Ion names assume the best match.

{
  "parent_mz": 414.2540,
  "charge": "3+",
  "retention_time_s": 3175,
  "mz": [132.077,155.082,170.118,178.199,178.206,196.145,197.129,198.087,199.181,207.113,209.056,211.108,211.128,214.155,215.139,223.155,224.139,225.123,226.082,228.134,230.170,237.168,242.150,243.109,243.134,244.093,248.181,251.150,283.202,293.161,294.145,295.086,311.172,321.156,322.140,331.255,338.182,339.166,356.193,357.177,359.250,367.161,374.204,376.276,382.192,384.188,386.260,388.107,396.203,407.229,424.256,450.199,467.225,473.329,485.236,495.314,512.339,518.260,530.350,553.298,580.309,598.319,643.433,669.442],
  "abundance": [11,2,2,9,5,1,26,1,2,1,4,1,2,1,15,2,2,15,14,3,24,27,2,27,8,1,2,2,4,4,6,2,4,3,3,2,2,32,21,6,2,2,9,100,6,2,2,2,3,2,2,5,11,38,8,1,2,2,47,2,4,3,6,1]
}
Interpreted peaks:
376.28 y1
530.35 y3
473.33 y2
339.17 b3-18
243.11 internal NQ
237.17 y2^2
230.17 tag ion
356.19 internal LNQ
225.12 b2-18
215.14 a2
467.23 b4-18
243.13 b2
485.24 b4
357.18 b3
643.43 y4
580.31 b5-18
228.13 internal LN
598.32 b5
359.25 y1-17
512.34 y3-18
242.15 internal QL
155.08 internal GP
214.16 internal QL-28
First choice: ELNQLLGPK[TMT6plex]
Confidence in the match: 99%
Alternatives: n/a
Theoretical neutral mass: 1239.7390 Da
Explained intensity: 72%
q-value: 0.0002
From protein: N-acyl-aromatic-L-amino acid amidohydrolase (carboxylate-forming) (Acy3, Q91XE4)
Stretches of unproven order: E1-L2

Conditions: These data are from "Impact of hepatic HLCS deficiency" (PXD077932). The biological material was derived from Mus musculus. Experimental condition: run type: fraction series; material: liver; genotype: Hlcs floxed; time: 24 h fasted; tmt mix: eGFP-injected control and iCre-injected Hlcs liver knockout; fraction: 13. The digest was prepared with trypsin. Run on Orbitrap Fusion Lumos, fragmented with HCD.